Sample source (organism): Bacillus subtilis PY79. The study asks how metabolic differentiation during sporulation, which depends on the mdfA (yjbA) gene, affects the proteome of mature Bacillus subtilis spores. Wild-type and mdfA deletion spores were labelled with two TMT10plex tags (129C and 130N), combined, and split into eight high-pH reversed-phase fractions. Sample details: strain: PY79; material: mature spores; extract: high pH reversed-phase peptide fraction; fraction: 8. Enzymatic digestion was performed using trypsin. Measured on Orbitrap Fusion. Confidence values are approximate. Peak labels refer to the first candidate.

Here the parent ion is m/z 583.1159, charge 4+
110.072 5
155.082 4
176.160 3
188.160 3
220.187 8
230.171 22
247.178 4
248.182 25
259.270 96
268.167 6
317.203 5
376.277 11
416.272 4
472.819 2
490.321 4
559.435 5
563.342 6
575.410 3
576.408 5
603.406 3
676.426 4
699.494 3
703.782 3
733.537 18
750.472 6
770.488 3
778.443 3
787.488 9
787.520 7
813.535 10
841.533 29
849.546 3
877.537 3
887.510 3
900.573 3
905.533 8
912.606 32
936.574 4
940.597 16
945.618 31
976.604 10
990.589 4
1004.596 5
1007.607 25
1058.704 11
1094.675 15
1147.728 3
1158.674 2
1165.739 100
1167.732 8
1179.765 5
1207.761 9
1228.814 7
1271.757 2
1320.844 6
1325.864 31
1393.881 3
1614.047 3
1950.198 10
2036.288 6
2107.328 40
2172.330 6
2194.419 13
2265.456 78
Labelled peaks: 376.277 y1+ +K[+229.1629]; 733.537 y2+ +K[+229.1629]; 945.618 y4+ +PN[+0.9840]; 1058.704 y5+ +L; 1228.814 y7+ +GI; 1325.864 y8+ +P; 905.533 b4+; 1004.596 b5+ +V; 1158.674 b7+ +PG; 1271.757 b8+ +I; 416.272 y3-NH3++; 841.533 b4-CH4SO+; 940.597 b5-CH4SO+; 1094.675 b7-CH4SO+; 1207.761 b8-CH4SO+; 1320.844 b9-CH4SO+; 559.435 a1+; 877.537 a4+; 976.604 a5+; 230.171 cleaved tag
Candidates:
1) [+229.1629]-K[+229.1629]GM[+15.9949]NVPGILPN[+0.9840]K[+229.1629]K[+229.1629] 98%
Modifications: a TMT 6/10/11-plex tag on the N-terminus, a TMT 6/10/11-plex tag on K1, oxidation on M3, deamidation on N11, a TMT 6/10/11-plex tag on K12 and a TMT 6/10/11-plex tag on K13
Molecular formula: C94[13C]16H189N21[15N]4O26S
Matched intensity: 30%
Protein: Spore coat protein I (cotI, O34656)
Protein's organism: Bacillus subtilis
Order taken from the database: K1-N4, P10-N11